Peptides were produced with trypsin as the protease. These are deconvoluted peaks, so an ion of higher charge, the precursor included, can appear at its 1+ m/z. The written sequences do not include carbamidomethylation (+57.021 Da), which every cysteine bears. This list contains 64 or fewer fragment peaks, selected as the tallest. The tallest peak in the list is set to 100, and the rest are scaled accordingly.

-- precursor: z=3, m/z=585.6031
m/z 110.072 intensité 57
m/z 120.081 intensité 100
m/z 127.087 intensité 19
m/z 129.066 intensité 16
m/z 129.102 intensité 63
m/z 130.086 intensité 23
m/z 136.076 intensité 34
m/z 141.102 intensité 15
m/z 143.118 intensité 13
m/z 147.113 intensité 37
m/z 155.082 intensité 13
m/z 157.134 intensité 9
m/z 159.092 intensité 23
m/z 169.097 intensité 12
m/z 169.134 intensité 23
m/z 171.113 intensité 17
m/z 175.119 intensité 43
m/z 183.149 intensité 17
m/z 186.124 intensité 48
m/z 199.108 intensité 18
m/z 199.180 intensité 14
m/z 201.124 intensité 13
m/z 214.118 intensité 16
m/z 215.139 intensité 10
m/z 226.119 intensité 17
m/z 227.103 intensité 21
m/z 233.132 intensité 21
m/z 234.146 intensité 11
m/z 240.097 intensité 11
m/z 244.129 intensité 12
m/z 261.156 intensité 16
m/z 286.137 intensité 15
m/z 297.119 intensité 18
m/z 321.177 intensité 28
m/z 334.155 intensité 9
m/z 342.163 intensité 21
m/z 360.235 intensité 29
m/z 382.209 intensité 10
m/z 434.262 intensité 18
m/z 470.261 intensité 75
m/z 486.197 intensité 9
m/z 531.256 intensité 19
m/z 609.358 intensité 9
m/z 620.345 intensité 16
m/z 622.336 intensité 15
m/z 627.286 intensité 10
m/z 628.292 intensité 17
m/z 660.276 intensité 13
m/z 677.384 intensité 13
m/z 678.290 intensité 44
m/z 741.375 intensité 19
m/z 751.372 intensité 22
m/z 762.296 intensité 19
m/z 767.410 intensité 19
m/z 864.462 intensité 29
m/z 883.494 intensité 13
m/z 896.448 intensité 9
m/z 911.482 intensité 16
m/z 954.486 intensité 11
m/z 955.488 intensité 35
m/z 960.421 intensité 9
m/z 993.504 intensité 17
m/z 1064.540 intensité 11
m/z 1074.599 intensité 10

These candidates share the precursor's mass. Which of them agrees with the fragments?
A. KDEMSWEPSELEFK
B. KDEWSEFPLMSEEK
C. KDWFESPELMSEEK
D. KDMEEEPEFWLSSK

Candidate D.

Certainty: 0.99
What each peak is:
* 147.11 = y1
* 234.15 = y2
* 321.18 = y3
* 434.26 = y4
* 620.35 = y5
* 767.41 = y6
* 896.45 = y7
* 993.50 = y8
* 244.13 = b2
* 762.30 = b6
* 129.10 = y1-18
* 130.09 = y1-17
* 226.12 = b2-18
* 227.10 = b2-17
* 486.20 = b4-18
* 120.08 = imm(F)
* 159.09 = imm(W)